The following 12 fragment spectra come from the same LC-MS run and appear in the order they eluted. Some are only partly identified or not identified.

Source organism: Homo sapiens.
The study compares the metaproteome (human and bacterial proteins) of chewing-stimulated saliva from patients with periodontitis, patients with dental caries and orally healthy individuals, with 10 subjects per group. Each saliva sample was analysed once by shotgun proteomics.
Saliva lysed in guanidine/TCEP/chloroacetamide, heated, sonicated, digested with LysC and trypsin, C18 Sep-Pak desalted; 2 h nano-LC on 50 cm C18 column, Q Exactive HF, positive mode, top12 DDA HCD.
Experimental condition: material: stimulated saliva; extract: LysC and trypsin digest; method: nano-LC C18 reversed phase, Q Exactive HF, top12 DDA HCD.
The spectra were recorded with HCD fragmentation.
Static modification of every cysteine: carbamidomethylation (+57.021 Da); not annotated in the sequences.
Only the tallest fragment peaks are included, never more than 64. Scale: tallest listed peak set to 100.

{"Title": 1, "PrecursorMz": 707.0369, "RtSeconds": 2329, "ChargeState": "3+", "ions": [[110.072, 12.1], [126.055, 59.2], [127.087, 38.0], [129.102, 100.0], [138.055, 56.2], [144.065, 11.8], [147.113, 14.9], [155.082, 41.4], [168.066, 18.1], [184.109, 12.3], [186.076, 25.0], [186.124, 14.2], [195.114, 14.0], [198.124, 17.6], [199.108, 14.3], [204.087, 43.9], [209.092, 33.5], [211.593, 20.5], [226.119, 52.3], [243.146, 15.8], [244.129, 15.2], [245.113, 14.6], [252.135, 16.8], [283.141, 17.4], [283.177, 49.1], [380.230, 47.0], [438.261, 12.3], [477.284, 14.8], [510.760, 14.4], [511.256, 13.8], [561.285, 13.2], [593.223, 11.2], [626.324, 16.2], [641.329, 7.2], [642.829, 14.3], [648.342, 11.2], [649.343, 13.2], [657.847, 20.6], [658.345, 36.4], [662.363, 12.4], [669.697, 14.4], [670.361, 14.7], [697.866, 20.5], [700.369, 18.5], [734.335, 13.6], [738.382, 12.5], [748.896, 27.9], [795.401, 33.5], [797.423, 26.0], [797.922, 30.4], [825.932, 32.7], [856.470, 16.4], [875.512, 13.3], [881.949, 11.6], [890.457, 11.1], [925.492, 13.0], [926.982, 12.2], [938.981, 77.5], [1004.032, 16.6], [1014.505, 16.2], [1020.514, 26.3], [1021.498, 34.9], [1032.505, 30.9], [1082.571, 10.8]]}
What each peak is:
ion	m/z
y1-H2O	129.102
y1	147.113
b2-NH3	226.119
b2	243.146
y2-H2O	244.129
y2-NH3	245.113
internal GPP	252.135
internal PQG	283.141
internal PGK	283.177
internal PPGK	380.230
internal PPPGK	477.284
y10++	510.760
y19+++	626.324
y6	641.329
y14++	700.369
y7	738.382
y15++	748.896
y8	795.401
y16++	797.423
y16++ M+1	797.922
y17++	825.932
y18-NH3++	881.949
y18++	890.457
y19++	938.981
y10	1020.514
b11-NH3	1082.571
Peptide candidates:
1) NKPQ[+0.9840]GPPPPGKPQGPPPQGDK [99%]
PTMs: deamidation on Q4; Formula: C94H147N27O29

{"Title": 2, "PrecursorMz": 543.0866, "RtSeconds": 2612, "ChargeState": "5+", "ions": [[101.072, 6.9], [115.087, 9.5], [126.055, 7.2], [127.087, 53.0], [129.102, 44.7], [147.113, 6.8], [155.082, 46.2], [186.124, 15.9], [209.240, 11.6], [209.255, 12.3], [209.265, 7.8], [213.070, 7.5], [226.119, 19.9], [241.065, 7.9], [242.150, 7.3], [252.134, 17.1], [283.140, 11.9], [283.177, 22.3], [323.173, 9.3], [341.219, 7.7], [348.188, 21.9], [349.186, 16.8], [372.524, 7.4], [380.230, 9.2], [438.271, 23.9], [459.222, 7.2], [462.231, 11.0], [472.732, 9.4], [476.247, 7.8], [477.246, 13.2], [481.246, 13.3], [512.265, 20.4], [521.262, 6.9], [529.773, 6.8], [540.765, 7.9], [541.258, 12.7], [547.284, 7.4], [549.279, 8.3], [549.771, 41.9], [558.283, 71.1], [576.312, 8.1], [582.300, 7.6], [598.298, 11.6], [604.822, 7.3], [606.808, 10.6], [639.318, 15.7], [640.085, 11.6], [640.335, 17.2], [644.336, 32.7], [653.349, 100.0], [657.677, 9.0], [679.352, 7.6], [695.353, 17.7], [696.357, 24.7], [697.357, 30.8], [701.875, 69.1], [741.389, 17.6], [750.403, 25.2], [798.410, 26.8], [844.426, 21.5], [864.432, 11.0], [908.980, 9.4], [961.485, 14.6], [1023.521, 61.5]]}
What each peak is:
ion	m/z
immonium Q	101.072
a2	127.087
y1-H2O	129.102
y1	147.113
b2	155.082
internal GK	186.124
internal PQ	226.119
b3	252.134
internal PQG	283.140
internal PGK	283.177
internal PPQ	323.173
y4	348.188
b4	349.186
internal PPGK	380.230
y5-NH3	459.222
y5	476.247
b5	477.246
y11++	512.265
b11-NH3++	521.262
b11++	529.773
y6	547.284
b12-H2O++	549.279
b12-NH3++	549.771
b12++	558.283
y12++	576.312
internal PQGGNK	582.300
b13-NH3++	598.298
y13++	604.822
b13++	606.808
y7	644.336
y14++	653.349
b21+++	657.677
b15-NH3++	695.353
y15++	701.875
y8	741.389
y16++	750.403
y9	798.410
y11	1023.521
Peptide candidates:
1) GPPPQGGNKPQGPPPPGKPQGPPAQGGSK [98%]
PTMs: none; Formula: C119H187N37O36

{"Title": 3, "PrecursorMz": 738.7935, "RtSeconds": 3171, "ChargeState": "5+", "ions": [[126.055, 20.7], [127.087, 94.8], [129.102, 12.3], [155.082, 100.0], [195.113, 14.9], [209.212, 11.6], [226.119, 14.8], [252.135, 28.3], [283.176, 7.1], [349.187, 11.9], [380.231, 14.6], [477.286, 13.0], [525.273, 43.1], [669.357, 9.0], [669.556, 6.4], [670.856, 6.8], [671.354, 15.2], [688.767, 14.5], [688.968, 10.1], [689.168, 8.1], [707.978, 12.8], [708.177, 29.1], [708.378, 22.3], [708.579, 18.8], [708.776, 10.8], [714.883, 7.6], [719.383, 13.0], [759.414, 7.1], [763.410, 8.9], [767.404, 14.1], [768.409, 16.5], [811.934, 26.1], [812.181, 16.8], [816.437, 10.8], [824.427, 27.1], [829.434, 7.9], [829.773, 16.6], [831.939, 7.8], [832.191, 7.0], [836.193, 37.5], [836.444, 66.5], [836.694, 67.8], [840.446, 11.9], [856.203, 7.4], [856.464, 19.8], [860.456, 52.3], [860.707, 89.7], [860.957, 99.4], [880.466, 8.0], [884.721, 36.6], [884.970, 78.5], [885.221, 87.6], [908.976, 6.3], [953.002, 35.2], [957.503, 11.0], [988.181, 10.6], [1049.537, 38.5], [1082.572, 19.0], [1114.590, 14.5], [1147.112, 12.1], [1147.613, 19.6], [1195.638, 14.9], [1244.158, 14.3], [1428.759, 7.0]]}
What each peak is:
ion	m/z
a2	127.087
y1-H2O	129.102
b2	155.082
b3	252.135
internal PGK	283.176
b4	349.187
internal PPGK	380.231
y11++	525.273
y37^5	707.978
y37^5 M+1	708.177
y37^5 M+2	708.378
y37^5 M+3	708.579
y15++	714.883
y16++	763.410
y8	767.404
y17++	811.934
y9	824.427
b18++	829.434
y18-NH3++	831.939
y18++	840.446
y20++	953.002
y31+++	988.181
y11	1049.537
y35+++	1114.590
y15	1428.759
Peptide candidates:
1) GPPPPPGKPQGPPPQGGNKPQGPPPPGKPQGPPPQGGSK [90%]
PTMs: none; Formula: C166H257N49O47

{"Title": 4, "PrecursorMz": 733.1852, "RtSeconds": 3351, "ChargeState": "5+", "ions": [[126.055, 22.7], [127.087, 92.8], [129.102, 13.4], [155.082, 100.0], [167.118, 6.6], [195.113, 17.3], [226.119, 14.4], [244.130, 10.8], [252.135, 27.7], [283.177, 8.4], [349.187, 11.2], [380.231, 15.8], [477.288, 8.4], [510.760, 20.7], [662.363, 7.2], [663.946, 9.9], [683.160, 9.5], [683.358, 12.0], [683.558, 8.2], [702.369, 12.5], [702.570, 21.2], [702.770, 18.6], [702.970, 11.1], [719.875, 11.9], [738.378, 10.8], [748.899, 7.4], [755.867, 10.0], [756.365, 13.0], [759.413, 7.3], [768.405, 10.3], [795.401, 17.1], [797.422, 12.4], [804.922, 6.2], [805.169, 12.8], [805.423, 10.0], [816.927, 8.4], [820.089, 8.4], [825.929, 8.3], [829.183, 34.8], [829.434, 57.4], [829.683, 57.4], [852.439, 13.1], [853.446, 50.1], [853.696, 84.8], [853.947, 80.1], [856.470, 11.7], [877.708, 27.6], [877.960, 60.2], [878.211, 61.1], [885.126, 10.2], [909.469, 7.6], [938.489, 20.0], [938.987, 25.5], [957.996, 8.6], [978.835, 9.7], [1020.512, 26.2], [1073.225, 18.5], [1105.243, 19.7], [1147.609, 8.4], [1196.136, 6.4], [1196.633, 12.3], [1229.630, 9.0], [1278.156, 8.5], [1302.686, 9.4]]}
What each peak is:
ion	m/z
a2	127.087
y1-H2O	129.102
b2	155.082
y2-H2O	244.130
b3	252.135
internal PGK	283.177
b4	349.187
internal PPGK	380.231
y10++	510.760
y36^5	702.369
y36^5 M+1	702.570
y36^5 M+2	702.770
y36^5 M+3	702.970
y7	738.378
y15++	748.899
y8	795.401
y16++	797.422
y17-H2O++	816.927
y25+++	820.089
y17++	825.929
y26+++	852.439
y19++	938.489
y19++ M+1	938.987
y30+++	978.835
y10	1020.512
y34+++	1105.243
y25++	1229.630
y26++	1278.156
y13	1302.686
Peptide candidates:
1) GPPPPPGKPQGPPPQGGN[+0.9840]KPQGPPPPGKPQGPPPQGDK [40%]
2) GPPPPPGKPQGPPPQ[+0.9840]GGNKPQGPPPPGKPQGPPPQGDK [25%]
3) GPPPPPGKPQGPPPQGGNKPQ[+0.9840]GPPPPGKPQGPPPQGDK [20%]
Positional isomers that this scan does not fully resolve.

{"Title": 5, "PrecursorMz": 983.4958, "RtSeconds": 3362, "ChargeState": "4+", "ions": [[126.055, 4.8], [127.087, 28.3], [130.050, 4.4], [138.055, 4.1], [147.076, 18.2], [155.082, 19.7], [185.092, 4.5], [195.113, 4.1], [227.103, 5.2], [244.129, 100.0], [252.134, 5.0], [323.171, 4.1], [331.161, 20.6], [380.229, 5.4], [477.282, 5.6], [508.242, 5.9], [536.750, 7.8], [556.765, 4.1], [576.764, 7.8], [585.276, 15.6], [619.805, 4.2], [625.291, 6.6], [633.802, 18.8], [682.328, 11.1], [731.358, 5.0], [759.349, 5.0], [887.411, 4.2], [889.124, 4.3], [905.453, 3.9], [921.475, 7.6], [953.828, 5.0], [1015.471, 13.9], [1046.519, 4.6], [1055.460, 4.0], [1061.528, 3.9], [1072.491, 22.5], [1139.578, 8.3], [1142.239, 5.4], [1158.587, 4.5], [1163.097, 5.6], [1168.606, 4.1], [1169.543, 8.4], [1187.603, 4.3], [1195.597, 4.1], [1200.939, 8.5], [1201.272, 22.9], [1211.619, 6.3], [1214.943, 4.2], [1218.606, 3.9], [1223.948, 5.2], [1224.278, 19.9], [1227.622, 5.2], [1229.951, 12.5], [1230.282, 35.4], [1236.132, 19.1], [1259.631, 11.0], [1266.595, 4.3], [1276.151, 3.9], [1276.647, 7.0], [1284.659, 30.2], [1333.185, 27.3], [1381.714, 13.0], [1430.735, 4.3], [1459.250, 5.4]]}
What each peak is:
ion	m/z
a2	127.087
y1-NH3	130.050
y1	147.076
b2	155.082
internal SP	185.092
internal PP	195.113
y2-NH3	227.103
y2	244.129
b3	252.134
internal PPQ	323.171
y3	331.161
internal PPGK	380.229
internal PPPGK	477.282
b11++	536.750
b12-NH3++	576.764
b12++	585.276
b13-NH3++	625.291
b13++	633.802
b14++	682.328
a8	731.358
b8	759.349
b9	887.411
y27+++	889.124
y18++	905.453
y28+++	921.475
y29+++	953.828
b10	1015.471
y21++	1046.519
b11-NH3	1055.460
b22++	1061.528
b11	1072.491
b24++	1158.587
b12	1169.543
y24++	1187.603
b37+++	1200.939
b37+++ M+1	1201.272
y25-NH3++	1227.622
b38+++	1229.951
b38+++ M+1	1230.282
y25++	1236.132
y38+++	1259.631
b13	1266.595
y26-NH3++	1276.151
y12	1276.647
y26++	1284.659
y27++	1333.185
y28++	1381.714
Peptide candidates:
1) GPPQQGGHQQGPPPPPPGKPQGPPPQGGRPQGPPQGQSPQ [90%]
PTMs: none; Formula: C171H260N56O52

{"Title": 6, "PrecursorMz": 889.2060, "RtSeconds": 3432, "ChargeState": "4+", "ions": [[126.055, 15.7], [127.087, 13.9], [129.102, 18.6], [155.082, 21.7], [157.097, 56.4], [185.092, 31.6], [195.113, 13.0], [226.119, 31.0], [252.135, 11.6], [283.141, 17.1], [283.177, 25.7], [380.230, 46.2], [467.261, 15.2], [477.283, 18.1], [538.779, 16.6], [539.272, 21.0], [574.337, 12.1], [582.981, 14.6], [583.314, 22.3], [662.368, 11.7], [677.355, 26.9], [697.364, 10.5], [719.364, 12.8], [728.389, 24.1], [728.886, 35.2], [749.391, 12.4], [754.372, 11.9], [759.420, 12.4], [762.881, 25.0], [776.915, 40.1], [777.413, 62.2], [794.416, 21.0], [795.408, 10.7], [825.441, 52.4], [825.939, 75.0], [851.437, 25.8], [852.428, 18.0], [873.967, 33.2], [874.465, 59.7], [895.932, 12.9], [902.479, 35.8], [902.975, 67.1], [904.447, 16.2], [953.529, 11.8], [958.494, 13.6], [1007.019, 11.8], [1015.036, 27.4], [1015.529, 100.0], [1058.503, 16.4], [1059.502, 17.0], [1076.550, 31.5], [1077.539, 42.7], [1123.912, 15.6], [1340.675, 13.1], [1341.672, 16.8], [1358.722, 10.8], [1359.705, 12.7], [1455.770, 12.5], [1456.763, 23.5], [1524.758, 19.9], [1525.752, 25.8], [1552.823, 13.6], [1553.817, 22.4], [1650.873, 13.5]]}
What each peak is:
ion	m/z
internal PG-CO	127.087
y1-H2O	129.102
internal PG	155.082
a2	157.097
b2	185.092
internal PP	195.113
internal PQ	226.119
y5++	252.135
internal PQG	283.141
internal PGK	283.177
internal PPGK	380.230
b5	467.261
internal PPGKP	477.283
y11++	539.272
internal PPPPGK	574.337
y18+++	583.314
y21+++	677.355
y7	697.364
y15++	728.886
b8	749.391
b16-NH3++	754.372
b16++	762.881
y16++	777.413
y8	794.416
y17++	825.939
y9	851.437
y18++	874.465
y19++	902.975
y20-NH3++	958.494
y21-NH3++	1007.019
y21++	1015.529
y11	1077.539
y35+++	1123.912
y14	1359.705
y15	1456.763
b16	1524.758
b16 M+1	1525.752
y16	1553.817
y17	1650.873
Peptide candidates:
1) SPPGKPQGPPPQGGNQPQGPPPPPGKPQ[+0.9840]GPPPQGGNK [85%]
PTMs: deamidation on Q28; Formula: C157H241N47O48

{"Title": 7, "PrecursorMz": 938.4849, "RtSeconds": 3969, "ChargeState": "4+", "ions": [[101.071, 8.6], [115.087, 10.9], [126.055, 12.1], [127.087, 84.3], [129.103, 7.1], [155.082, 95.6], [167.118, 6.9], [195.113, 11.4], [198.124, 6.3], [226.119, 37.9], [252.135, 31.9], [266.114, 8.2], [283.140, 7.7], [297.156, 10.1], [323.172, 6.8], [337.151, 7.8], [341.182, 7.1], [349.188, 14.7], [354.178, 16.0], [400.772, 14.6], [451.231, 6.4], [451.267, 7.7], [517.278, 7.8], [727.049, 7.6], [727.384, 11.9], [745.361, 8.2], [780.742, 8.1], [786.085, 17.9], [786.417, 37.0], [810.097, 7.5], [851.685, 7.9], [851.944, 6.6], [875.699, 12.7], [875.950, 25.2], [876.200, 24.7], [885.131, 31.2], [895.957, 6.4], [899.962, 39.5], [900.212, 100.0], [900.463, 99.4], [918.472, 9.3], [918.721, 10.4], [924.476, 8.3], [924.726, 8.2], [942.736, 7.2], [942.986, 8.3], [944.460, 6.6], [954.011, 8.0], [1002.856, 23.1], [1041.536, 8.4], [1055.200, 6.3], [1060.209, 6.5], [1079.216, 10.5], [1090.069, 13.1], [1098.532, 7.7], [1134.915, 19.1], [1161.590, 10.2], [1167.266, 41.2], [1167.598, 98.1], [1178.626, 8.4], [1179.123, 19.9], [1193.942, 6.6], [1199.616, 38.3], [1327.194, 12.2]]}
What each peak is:
ion	m/z
immonium Q	101.071
a2	127.087
b2	155.082
y2-H2O	226.119
b3	252.135
internal GQP	283.140
internal PQA	297.156
y3-H2O	323.172
y3	341.182
b4	349.188
internal PQQ	354.178
internal PQQP	451.231
b6	517.278
b9	745.361
y23+++	786.417
y24+++	810.097
y35++++	875.699
y35++++ M+1	875.950
y35++++ M+2	876.200
y26+++	885.131
y36++++	899.962
y36++++ M+1	900.212
y36++++ M+2	900.463
y18++	954.011
y29+++	1002.856
b12	1098.532
y34+++	1134.915
y35+++	1167.266
y35+++ M+1	1167.598
y23++	1179.123
y36+++	1199.616
y26++	1327.194
Peptide candidates:
1) GPPPPAGGNPQQPQAPPAGQPQ[+0.9840]GPPRPPQGGRPSRPPQ [45%]
2) GPPPPAGGNPQQPQAPPAGQPQGPPRPPQ[+0.9840]GGRPSRPPQ [30%]
Positional isomers that this scan does not fully resolve.

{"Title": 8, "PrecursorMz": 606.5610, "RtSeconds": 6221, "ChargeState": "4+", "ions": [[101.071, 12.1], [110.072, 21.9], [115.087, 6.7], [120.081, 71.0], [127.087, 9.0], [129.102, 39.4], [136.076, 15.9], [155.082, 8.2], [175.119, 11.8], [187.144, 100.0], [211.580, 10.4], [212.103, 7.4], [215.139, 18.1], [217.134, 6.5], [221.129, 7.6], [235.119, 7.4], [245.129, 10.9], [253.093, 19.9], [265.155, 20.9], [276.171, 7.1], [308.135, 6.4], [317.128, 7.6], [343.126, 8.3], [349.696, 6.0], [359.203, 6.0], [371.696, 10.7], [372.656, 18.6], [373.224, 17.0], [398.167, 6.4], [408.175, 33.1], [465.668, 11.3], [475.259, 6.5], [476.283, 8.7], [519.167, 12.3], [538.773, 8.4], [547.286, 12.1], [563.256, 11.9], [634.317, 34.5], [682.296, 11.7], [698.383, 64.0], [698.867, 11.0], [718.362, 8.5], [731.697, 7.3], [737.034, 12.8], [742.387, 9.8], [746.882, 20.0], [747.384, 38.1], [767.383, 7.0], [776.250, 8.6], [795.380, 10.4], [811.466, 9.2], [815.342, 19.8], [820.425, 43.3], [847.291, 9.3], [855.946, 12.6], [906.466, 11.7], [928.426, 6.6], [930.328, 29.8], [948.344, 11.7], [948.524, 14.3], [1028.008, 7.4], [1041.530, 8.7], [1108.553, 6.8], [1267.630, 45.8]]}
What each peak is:
ion	m/z
immonium H	110.072
immonium F	120.081
internal GP-CO	127.087
internal GP	155.082
y1	175.119
a2	187.144
internal PN	212.103
b2	215.139
internal PF-CO	217.134
internal PF	245.129
internal FK	276.171
y6++	371.696
internal PFK	373.224
internal GPNE	398.167
y4	476.283
y19++++	538.773
y14+++	547.286
y11++	634.317
y20+++	737.034
y6	742.387
y14++	820.425
y15++	855.946
y16++	906.466
y18++	1028.008
y9	1041.530
y11	1267.630
Peptide candidates:
1) TLGPNETAPFKPEGELHELSTR [99%]
PTMs: none; Formula: C106H167N29O36

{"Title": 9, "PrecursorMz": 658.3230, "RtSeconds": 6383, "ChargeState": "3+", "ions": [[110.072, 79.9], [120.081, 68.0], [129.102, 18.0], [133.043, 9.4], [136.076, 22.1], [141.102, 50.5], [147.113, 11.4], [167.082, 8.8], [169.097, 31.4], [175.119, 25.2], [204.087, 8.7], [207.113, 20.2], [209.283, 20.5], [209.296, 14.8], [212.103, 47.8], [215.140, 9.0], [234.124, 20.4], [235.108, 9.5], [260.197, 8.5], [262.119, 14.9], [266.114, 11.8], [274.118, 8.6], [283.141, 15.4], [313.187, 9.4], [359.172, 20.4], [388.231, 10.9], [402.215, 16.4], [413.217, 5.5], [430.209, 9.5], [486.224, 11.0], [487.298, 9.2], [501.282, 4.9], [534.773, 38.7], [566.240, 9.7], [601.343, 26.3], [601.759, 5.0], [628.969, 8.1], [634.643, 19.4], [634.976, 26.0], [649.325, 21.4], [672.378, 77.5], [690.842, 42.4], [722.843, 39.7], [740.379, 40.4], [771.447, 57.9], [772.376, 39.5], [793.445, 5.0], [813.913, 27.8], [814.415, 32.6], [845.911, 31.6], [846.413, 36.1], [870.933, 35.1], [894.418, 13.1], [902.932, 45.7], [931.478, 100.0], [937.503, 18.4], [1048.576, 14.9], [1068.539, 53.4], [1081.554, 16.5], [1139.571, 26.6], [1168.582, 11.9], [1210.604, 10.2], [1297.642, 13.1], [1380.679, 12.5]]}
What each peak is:
ion	m/z
immonium H	110.072
immonium F	120.081
immonium C(cam)	133.043
a2	141.102
b2	169.097
y1	175.119
internal PN	212.103
internal NF-CO	234.124
internal NF	262.119
b3-NH3	266.114
b3	283.141
internal VNV	313.187
internal PNF	359.172
y3	388.231
a4	402.215
b4	430.209
y4	487.298
y9++	534.773
y5	601.343
b11++	601.759
y17+++	634.643
y17+++ M+1	634.976
y12++	649.325
y6	672.378
y13-CH4SO++	690.842
y13++	722.843
y14-CH4SO++	740.379
y7	771.447
y14++	772.376
y15-CH4SO++	813.913
y15-CH4SO++ M+1	814.415
y15++	845.911
y15++ M+1	846.413
y16-CH4SO++	870.933
y16-NH3++	894.418
y16++	902.932
y8	931.478
y9	1068.539
y10	1139.571
y11	1210.604
y12	1297.642
y13-CH4SO	1380.679
Peptide candidates:
1) APNFVM[+15.9949]SAAHCVANVNVR [99%]
PTMs: oxidation on M6; Formula: C83H133N27O25S2

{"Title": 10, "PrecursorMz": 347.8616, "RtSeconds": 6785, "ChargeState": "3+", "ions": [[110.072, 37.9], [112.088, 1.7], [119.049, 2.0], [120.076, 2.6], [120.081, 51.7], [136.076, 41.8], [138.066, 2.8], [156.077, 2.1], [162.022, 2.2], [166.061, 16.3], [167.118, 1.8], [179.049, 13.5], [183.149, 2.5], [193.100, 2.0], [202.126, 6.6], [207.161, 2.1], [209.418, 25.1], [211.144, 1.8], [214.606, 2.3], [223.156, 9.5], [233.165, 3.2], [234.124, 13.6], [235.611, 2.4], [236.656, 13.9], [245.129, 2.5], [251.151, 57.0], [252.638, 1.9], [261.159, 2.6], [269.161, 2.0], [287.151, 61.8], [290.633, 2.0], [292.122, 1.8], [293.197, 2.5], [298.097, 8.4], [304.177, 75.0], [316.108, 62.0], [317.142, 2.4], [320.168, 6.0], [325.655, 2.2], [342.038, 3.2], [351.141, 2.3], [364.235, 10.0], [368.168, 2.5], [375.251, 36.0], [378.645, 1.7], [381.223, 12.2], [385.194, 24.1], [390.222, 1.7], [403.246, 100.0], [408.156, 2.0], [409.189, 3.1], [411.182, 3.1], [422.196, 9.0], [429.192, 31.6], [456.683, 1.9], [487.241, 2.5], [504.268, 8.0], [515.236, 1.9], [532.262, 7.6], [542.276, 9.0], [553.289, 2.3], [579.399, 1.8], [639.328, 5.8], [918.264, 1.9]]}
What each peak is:
ion	m/z
immonium H	110.072
immonium R-NH3	112.088
immonium F	120.081
y1	179.049
internal PL-CO	183.149
b3++	202.126
internal PL	211.144
internal LH-CO	223.156
internal LH	251.151
b2-NH3	287.151
y2-H2O	298.097
b2	304.177
y2	316.108
y5++	320.168
internal LLH	364.235
a3	375.251
b3	403.246
y3-H2O	411.182
y3	429.192
y4	542.276
y5	639.328
Peptide candidates:
1) FRVPLLHC [99%]
PTMs: only the fixed ones; Formula: C48H76N14O10S

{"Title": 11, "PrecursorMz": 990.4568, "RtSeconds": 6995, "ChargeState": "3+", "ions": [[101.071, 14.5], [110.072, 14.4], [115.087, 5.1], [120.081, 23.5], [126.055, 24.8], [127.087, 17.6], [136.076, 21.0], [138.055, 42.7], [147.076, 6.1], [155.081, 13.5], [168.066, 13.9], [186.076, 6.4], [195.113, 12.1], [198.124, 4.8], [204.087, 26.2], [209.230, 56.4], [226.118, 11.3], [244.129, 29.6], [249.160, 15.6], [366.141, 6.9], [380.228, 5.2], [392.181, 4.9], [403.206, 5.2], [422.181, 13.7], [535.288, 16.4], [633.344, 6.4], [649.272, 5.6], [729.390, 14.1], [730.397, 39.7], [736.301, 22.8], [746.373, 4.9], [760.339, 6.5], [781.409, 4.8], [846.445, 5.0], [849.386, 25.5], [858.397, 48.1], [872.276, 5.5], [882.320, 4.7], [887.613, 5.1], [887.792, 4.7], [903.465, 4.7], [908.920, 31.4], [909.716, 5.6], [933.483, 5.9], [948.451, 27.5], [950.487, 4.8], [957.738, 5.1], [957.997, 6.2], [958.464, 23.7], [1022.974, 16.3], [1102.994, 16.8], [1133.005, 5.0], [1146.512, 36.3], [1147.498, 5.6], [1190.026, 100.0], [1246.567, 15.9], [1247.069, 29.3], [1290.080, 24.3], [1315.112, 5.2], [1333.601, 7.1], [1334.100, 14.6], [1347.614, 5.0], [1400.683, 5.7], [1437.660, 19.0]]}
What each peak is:
ion	m/z
immonium F	120.081
internal VGS-H2O	226.118
internal VGS	244.129
y3	422.181
y14++	760.339
y16-H2O++	849.386
y16++	858.397
y17++	908.920
y18++	958.464
y19++	1022.974
y20++	1102.994
y21++	1146.512
y22++	1190.026
y23++	1246.567
y23++ M+1	1247.069
y24++	1290.080
y25++	1333.601
y25++ M+1	1334.100
Peptide candidates:
1) VGFSSLSSCEVTPVGSPRPGTSGWDSCR [90%]
PTMs: only the fixed ones; Formula: C124H193N37O44S2

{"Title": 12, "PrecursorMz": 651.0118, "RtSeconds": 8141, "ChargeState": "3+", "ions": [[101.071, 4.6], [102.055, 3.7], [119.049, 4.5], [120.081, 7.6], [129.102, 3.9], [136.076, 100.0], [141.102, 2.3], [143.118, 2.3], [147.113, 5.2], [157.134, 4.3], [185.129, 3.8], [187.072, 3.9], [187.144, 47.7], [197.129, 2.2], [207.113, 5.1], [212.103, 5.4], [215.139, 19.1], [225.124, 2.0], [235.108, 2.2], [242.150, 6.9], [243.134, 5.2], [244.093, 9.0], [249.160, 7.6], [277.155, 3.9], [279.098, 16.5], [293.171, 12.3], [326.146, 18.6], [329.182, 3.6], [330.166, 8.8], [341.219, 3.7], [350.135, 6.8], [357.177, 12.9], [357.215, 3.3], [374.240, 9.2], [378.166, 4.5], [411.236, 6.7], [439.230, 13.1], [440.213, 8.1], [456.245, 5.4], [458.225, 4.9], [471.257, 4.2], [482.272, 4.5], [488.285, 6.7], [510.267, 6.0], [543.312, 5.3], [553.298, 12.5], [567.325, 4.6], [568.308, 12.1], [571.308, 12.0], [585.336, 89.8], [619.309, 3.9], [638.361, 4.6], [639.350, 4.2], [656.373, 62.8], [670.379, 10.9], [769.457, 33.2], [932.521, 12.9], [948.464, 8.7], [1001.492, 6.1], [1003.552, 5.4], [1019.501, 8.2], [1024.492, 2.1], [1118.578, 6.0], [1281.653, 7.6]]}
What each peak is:
ion	m/z
y1-H2O	129.102
immonium Y	136.076
y1	147.113
internal LA-CO	157.134
internal LA	185.129
internal DA	187.072
a2	187.144
b2-H2O	197.129
internal AY-CO	207.113
internal PN	212.103
b2	215.139
internal AY	235.108
internal AGL	242.150
internal DAG	244.093
internal YL-CO	249.160
internal YL	277.155
internal YD	279.098
y5++	293.171
internal PNN	326.146
b3	330.166
internal AGLV	341.219
internal YDA	350.135
internal LDAG	357.177
y3-NH3	357.215
y3	374.240
internal VYD	378.166
internal PNNL	439.230
b5-H2O	440.213
b5	458.225
y4-NH3	471.257
y4	488.285
a6	543.312
b6-H2O	553.298
y5-NH3	568.308
b6	571.308
y5	585.336
y6-NH3	639.350
y6	656.373
b7	670.379
y7	769.457
y8	932.521
b9	948.464
b10-H2O	1001.492
y9	1003.552
b10	1019.501
y10	1118.578
y11	1281.653
Peptide candidates:
1) TLDAGLVYDAYLAPNNLK [99%]
PTMs: none; Formula: C89H139N21O28